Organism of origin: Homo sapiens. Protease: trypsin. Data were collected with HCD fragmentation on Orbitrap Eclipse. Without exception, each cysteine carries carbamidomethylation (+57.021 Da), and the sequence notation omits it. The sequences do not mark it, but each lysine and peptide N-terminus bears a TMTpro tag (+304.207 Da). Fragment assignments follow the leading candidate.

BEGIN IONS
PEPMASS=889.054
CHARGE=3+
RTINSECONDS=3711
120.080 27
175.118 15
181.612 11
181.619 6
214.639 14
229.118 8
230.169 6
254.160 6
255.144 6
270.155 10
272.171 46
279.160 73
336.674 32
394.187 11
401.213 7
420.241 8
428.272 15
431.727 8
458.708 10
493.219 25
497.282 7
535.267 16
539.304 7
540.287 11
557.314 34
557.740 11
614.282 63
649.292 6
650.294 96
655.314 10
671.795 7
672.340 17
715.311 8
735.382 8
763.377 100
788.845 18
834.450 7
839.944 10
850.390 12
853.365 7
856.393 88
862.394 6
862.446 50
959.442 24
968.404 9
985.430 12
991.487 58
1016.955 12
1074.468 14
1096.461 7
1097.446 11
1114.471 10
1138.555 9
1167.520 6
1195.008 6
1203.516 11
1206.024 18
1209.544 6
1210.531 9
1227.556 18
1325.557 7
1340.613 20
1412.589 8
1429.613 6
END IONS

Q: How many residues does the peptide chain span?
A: Peptide length = 19 residues.

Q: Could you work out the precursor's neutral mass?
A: That works out to 2664.140 Da: (m/z − 1.00728) × 3.

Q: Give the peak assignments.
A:
175.118 → y1
272.171 → y2
428.272 → y3
214.639 → y3++
557.314 → y4
279.160 → y4++
672.340 → y5
336.674 → y5++
394.187 → y6++
458.708 → y7++
420.241 → b1
535.267 → b2
650.294 → b3
763.377 → b4
862.446 → b5
991.487 → b6
1138.555 → b7
1340.613 → b9
254.160 → y2-H2O
255.144 → y2-NH3
539.304 → y4-H2O
540.287 → y4-NH3
270.155 → y4-H2O++
655.314 → y5-NH3
985.430 → y8-H3PO4
493.219 → y8-H3PO4++
1114.471 → y9-H3PO4
557.740 → y9-H3PO4++
1227.556 → y10-H3PO4
614.282 → y10-H3PO4++
671.795 → y11-H3PO4++
1429.613 → y12-H3PO4
715.311 → y12-H3PO4++
788.845 → y13-H3PO4++
853.365 → y14-H3PO4++
959.442 → y16-H3PO4++
1016.955 → y17-H3PO4++
1074.468 → y18-H3PO4++
735.382 → a4
834.450 → a5
856.393 → precursor-H3PO4+++
229.118 → internal-DL
120.080 → immonium F

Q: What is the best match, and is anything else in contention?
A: DDDLVEFSDLES[Phospho]EDDERPR
Match confidence: 0.99